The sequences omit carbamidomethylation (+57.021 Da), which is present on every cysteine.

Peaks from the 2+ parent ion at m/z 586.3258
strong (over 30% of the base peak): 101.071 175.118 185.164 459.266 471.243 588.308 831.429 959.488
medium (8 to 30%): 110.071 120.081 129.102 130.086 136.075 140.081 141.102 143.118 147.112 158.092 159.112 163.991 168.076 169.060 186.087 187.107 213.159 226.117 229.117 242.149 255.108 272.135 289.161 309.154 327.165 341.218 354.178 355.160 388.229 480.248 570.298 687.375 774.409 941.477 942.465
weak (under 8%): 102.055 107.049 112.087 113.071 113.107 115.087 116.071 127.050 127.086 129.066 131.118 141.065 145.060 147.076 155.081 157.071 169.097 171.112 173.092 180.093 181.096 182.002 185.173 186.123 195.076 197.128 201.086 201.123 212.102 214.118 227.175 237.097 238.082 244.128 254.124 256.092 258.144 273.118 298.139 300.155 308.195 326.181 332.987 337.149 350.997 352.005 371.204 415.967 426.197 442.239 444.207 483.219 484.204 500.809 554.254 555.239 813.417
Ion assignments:
- imm Q, 101.071
- imm E, 102.055
- imm R-NH3, 112.087
- internal GS-H2O, 127.050
- internal AV-CO, 143.118
- internal GS, 145.060
- y1-NH3+, 158.092
- internal SV-CO, 159.112
- internal SV-H2O, 169.097
- internal AV, 171.112
- internal EA-CO, 173.092
- y1+, 175.118
- a2+, 185.164
- internal QG, 186.087
- internal VN-CO, 186.123
- internal SV, 187.107
- internal EA, 201.086
- internal VE-CO, 201.123
- b2+, 213.159
- internal VN, 214.118
- internal GSV-H2O, 226.117
- internal VE, 229.117
- internal IQ, 242.149
- internal GSV, 244.128
- internal QGS-H2O, 255.108
- y2-NH3+, 272.135
- internal QGS, 273.118
- y2+, 289.161
- internal VEA, 300.155
- b3+, 341.218
- y3-NH3+, 371.204
- y3+, 388.229
- y4-NH3+, 442.239
- y4+, 459.266
- y9-H2O++, 471.243
- y9++, 480.248
- y5-H2O+, 570.298
- y5+, 588.308
- y6+, 687.375
- y7+, 774.409
- y8-H2O+, 813.417
- y8+, 831.429
- y9-H2O+, 941.477
- y9-NH3+, 942.465
- y9+, 959.488
Peptide: VIQGSVEAVNR
Assignment confidence: 99%
Modified residues: none | Elemental formula: C49H86N16O17 | Calculated mass: 1170.6357 Da | Matched intensity: 70% | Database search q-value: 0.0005 | Measured neutral mass: 1170.637 Da | Order taken from the database: V1-I2

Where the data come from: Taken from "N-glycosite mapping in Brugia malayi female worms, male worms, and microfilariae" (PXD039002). This sample is of Brugia malayi origin. The sample: material: microfilariae; time: microfilariae; treatment: PNGase F deglycosylation in 18O water; extract: total tryptic peptides (no enrichment). Protease used: trypsin. Precursors were fragmented using HCD; instrument: Q Exactive.